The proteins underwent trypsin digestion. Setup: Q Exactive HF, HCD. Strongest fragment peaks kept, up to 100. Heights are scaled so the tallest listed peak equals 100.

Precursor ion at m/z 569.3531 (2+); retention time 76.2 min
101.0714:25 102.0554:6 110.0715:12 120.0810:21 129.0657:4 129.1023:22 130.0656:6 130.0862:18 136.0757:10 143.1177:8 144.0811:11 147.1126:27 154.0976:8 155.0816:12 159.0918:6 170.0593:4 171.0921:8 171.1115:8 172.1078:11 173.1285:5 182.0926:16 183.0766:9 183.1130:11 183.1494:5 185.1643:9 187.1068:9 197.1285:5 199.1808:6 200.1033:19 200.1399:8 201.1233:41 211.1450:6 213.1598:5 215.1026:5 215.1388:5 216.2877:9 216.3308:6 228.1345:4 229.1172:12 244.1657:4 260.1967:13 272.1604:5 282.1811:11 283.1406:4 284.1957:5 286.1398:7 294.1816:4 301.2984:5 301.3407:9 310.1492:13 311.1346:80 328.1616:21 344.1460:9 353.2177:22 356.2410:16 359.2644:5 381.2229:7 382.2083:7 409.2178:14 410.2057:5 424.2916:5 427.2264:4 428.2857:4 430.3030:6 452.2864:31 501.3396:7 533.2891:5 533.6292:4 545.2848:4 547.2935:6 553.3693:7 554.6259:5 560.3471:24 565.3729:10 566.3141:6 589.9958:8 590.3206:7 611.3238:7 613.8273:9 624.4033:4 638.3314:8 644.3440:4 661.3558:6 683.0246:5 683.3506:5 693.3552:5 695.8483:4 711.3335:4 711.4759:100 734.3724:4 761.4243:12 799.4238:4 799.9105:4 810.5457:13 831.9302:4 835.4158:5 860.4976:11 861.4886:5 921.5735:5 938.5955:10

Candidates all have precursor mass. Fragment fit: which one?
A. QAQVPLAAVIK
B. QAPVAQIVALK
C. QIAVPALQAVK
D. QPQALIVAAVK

Option A. Matching b and y ions: 12 for A, 5 for B, 1 for C and 2 for D.

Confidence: almost certain, 99%
Explained peaks: a1 (101.0714), y1-H2O (129.1023), y1-NH3 (130.0862), int. AV-CO (143.1177), y1 (147.1126), int. AV (171.1115), a2 (172.1078), b2-H2O (182.0926), b2-NH3 (183.0766), int. PL-CO (183.1494), int. VI-CO (185.1643), int. VP (197.1285), b2 (200.1033), int. QV-CO (200.1399), int. PL (211.1450), int. VI (213.1598), int. QV (228.1345), y2 (260.1967), int. PLA (282.1811), int. AVI (284.1957), b3-H2O (310.1492), b3-NH3 (311.1346), b3 (328.1616), int. PLAA (353.2177), y7 2+ (356.2410), y3 (359.2644), b4-H2O (409.2178), b4-NH3 (410.2057), b4 (427.2264), y4 (430.3030), int. PLAAV (452.2864), y5 (501.3396), p-H2O 2+ (560.3471), int. PLAAVI (565.3729), y7 (711.4759), b8-H2O (761.4243), y8 (810.5457), b9-H2O (860.4976), b9-NH3 (861.4886), y9-NH3 (921.5735), y9 (938.5955)